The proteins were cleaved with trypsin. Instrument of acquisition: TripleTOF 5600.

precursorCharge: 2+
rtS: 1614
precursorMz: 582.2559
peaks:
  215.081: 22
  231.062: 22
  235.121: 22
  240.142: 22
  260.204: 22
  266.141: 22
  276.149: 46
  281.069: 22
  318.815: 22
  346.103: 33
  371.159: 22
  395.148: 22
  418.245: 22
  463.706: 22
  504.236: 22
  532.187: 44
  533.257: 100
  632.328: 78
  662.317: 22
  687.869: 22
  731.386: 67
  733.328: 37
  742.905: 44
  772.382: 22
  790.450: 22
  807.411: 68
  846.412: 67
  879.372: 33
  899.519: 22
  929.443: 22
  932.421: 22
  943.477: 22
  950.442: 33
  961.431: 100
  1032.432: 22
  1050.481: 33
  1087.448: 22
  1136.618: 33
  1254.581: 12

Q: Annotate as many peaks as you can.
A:
m/z 276.15: y2
m/z 533.26: y5
m/z 632.33: y6
m/z 731.39: y7
m/z 846.41: y8
m/z 961.43: y9
m/z 532.19: b5

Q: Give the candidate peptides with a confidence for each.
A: SDDDVVDAAEK
Confidence in the match: 0.99

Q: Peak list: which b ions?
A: b5.

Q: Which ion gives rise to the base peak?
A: The ion at m/z 533.257 is y5, corresponding to the last 5 residues (DAAEK), charge 1+.

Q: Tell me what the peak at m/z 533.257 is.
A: At m/z 533.257 the ion is y5, which denotes the last 5 residues (DAAEK), charge 1+.

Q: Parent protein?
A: VWFA domain-containing protein (A0A8K9UNS1), residues 1400 to 1410; the same sequence is also encoded elsewhere (other genes: 2).